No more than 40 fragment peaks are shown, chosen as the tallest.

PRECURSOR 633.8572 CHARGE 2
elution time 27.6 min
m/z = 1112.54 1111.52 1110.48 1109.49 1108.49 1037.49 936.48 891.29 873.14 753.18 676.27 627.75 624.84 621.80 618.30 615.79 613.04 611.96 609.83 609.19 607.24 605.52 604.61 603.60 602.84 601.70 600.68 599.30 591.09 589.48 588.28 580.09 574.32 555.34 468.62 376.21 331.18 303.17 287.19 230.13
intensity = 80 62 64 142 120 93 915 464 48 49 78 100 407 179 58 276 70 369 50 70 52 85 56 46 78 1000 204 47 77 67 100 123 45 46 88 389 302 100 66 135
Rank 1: [+229.1629]-TPYANDK[+229.1629] (good)
PTMs: a TMT 6/10/11-plex tag on the N-terminus and a TMT 6/10/11-plex tag on K7 | Calculated mass: 1265.7021 Da | Explained intensity: 44% | Measured neutral mass: 1265.700 Da
Peak identities: 376.21 -> y1 +K[+229.1629]; 605.52 -> y3 +ND; 676.27 -> y4 +A; 936.48 -> y6 +PY; 468.62 -> y6²⁺; 331.18 -> b1 +[+229.1629]-T; 591.09 -> b3 +PY; 891.29 -> b6 +AND; 588.28 -> y3-NH3; 303.17 -> a1; 624.84 -> parent-H2O²⁺

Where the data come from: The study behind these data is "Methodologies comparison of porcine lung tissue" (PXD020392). The sample was taken from Sus scrofa domesticus. The sample: material: lung tissue; tmt mix: control and hydrogen sulfide inhalation lung samples; fraction: fraction 4. The protease here was trypsin. Peptides were fragmented with CID and the spectra were recorded on Orbitrap Fusion Lumos. Fragment m/z values are accurate only to about 0.5.